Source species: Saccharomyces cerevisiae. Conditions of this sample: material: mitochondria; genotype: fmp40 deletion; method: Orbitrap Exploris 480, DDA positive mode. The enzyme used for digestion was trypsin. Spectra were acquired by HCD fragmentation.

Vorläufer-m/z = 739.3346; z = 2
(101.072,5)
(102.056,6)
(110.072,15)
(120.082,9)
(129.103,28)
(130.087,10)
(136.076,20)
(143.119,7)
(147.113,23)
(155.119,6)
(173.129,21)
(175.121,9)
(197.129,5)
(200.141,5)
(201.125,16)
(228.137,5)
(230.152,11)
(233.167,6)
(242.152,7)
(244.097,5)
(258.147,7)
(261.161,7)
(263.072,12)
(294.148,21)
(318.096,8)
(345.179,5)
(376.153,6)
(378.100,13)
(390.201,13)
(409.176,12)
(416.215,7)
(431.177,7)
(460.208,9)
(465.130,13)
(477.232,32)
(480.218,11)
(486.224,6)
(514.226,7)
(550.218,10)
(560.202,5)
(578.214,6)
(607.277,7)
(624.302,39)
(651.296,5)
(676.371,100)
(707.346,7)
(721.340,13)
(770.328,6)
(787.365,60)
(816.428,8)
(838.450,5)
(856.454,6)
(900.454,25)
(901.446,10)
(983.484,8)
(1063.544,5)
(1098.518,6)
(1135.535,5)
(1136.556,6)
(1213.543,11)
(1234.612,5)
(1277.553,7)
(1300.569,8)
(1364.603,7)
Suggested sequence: LSDDM[Oxidation]IYFSNEK (confidence 99%)
PTMs: oxidation on M5 | Monoisotopic mass: 1476.6443 Da | Precursor error: +7.0 ppm | Bonds covered: 8 of 11 | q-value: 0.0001 | Taxon: Saccharomyces cerevisiae | Measured neutral mass: 1476.655 Da
Ion assignments:
* 147.11 = y(1)
* 390.20 = y(3)
* 477.23 = y(4)
* 624.30 = y(5)
* 787.37 = y(6)
* 900.45 = y(7)
* 1277.55 = y(10)
* 201.13 = b(2)
* 431.18 = b(4)
* 578.21 = b(5)
* 129.10 = y(1)-H2O
* 130.09 = y(1)-NH3
* 258.15 = y(2)-H2O
* 460.21 = y(4)-NH3
* 607.28 = y(5)-NH3
* 770.33 = y(6)-NH3
* 983.48 = y(8)-CH4SO
* 1098.52 = y(9)-CH4SO
* 1213.54 = y(10)-CH4SO
* 1300.57 = y(11)-CH4SO
* 560.20 = b(5)-H2O
* 173.13 = a(2)
* 550.22 = a(5)
* 263.07 = DM[Oxidation] internal
* 318.10 = SDD internal
* 376.15 = DM[Oxidation]I internal
* 378.10 = DDM[Oxidation] internal
* 465.13 = SDDM[Oxidation] internal
* 102.06 = immonium E
* 120.08 = immonium F
* 136.08 = immonium Y